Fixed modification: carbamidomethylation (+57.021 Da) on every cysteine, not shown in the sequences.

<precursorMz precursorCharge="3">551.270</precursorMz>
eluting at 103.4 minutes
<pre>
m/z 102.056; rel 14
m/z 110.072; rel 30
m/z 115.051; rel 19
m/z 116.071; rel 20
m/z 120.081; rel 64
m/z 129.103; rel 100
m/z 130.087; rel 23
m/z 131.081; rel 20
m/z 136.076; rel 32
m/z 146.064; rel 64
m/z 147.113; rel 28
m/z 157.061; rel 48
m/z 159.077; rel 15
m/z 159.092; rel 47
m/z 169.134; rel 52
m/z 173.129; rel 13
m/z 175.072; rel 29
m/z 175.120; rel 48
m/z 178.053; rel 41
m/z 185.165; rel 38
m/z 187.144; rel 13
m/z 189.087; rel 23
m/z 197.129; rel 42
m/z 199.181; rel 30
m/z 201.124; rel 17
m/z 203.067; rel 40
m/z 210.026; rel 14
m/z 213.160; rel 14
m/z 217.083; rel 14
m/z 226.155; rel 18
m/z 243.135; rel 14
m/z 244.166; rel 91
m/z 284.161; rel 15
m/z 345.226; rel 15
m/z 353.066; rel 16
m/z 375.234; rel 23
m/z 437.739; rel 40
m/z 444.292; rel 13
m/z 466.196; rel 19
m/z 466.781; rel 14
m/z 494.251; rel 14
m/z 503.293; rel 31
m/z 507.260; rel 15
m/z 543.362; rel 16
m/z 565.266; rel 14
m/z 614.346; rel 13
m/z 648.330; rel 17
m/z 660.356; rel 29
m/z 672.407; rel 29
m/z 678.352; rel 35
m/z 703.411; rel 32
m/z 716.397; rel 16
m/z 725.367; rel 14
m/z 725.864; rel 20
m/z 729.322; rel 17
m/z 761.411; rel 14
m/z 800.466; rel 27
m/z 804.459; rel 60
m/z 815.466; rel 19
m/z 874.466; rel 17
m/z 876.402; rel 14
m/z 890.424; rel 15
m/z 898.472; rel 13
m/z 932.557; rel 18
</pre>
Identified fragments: 175.120 is y1 +R, 375.234 is y3 +SL, 503.293 is y4 +Q, 703.411 is y6 +SI, 804.459 is y7 +T, 932.557 is y8 +K, 466.781 is y8++, 725.367 is y12++, 203.067 is b2 +SD, 466.196 is b8-H2O++, 175.072 is a2, 159.092 is immonium W, 725.864 is y12++ M+1
Peptide call: SDDTDWKTSIQSLR, probability 0.99
Modified residues: none
Calculated monoisotopic mass: 1650.7849 Da
Cleavages seen: 7 of 13
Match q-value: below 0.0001
Protein: Titin (TTN, Q8WZ42)
Stretches of unproven order: S1-D2, D3-W6, S9-I10, S12-L13

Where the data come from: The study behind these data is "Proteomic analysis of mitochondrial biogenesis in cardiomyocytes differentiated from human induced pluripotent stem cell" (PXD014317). Species listed for the study: Homo sapiens and Mus musculus. The digest was prepared with trypsin. The measurements were made on Q Exactive.